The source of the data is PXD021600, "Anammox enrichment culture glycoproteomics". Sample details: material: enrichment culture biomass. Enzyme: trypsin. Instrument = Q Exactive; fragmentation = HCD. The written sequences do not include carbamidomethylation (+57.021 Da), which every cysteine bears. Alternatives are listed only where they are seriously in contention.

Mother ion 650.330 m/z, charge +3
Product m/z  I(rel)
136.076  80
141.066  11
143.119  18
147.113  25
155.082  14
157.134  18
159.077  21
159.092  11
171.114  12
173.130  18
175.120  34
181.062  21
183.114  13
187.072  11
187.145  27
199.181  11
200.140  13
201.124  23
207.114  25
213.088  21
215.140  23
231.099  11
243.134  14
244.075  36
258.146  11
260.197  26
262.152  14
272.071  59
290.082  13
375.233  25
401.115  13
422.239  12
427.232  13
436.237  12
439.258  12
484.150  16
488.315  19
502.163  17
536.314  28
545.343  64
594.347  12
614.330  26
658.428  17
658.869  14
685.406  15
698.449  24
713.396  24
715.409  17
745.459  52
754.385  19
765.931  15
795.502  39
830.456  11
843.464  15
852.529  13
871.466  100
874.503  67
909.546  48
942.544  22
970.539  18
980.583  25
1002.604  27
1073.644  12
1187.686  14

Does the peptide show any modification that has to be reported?
No.

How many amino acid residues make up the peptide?
It has 17 residues.

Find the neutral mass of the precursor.
The value is 1947.968 Da, the product of (m/z − 1.00728) and 3.

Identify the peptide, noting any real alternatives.
ECETLENAKESLGLISR - firm

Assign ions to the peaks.
- y1 +R, 175.120
- y2 +S, 262.152
- y3 +I, 375.233
- y4 +L, 488.315
- y5 +G, 545.343
- y6 +L, 658.428
- y7 +S, 745.459
- y8 +E, 874.503
- y9 +K, 1002.604
- y10 +A, 1073.644
- y11 +N, 1187.686
- y11^2, 594.347
- y12^2 +E, 658.869
- y13^2 +L, 715.409
- y14^2 +T, 765.931
- y15^2 +E, 830.456
- b2 +EC, 290.082
- b2-18, 272.071
- b3-18, 401.115
- b4-18, 502.163
- internal SLG, 258.146
Probably co-isolated: GIRDTAVTGVAGGPPLIDIK, 3+, precursor 650.71. Ions: y1 147.113, b2 171.114, y2 260.197, b6 614.330, y6 698.449, b7 713.396, y7 795.502, y8 852.529, b9 871.466, y9 909.546, b10 970.539, y10 980.583